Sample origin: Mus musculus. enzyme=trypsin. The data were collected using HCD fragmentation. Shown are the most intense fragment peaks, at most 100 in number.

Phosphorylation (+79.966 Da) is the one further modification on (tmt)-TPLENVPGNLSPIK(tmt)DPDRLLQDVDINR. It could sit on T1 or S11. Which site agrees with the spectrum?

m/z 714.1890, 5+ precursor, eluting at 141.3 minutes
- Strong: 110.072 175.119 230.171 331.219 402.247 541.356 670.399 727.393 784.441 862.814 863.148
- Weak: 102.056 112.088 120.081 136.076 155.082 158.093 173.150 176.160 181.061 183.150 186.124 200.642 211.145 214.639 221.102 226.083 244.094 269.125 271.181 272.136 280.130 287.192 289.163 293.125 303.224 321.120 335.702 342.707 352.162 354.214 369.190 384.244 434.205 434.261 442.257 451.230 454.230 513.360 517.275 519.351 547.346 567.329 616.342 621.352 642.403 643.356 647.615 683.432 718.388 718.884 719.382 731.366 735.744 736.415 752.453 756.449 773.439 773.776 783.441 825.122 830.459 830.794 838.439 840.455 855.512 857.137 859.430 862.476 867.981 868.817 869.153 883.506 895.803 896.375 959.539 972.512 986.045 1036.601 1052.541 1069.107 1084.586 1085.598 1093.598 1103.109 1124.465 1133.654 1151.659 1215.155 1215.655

The observation of b3 at 541.356, b4 at 670.399 and b5 at 784.441 is consistent with S11 and inconsistent with T1. The modified residue is S11: (tmt)-TPLENVPGNLS(ph)PIK(tmt)DPDRLLQDVDINR.

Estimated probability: 0.99
Matched peaks:
ion	m/z
y12++	727.393
b5	784.441
b4	670.399
b3	541.356
b1	331.219
y3	402.247
y1	175.119
intact tag	230.171
y5	616.342
int. PGN	269.125
int. PG	155.082
b25+++	1093.598
int. EN-H2O	226.083
imm. E	102.056
a5	756.449
y10++	621.352
int. PIK(tmt)D	683.432
b6	883.506
a6	855.512
a3	513.360
a1	303.224
y12-NH3++ isotope	719.382
a4	642.403
y12-NH3++	718.884
y2-NH3	272.136
y12-H2O++	718.388
int. PLEN	454.230
y7	859.430
imm. R-NH3	112.088
int. EN	244.094
y9	1085.598
y6	731.366
y8	972.512
int. PL-CO	183.150
y2	289.163
y1-NH3	158.093
int. PL	211.145
int. PDR	369.190
y17-H3PO4++	1103.109
y4	517.275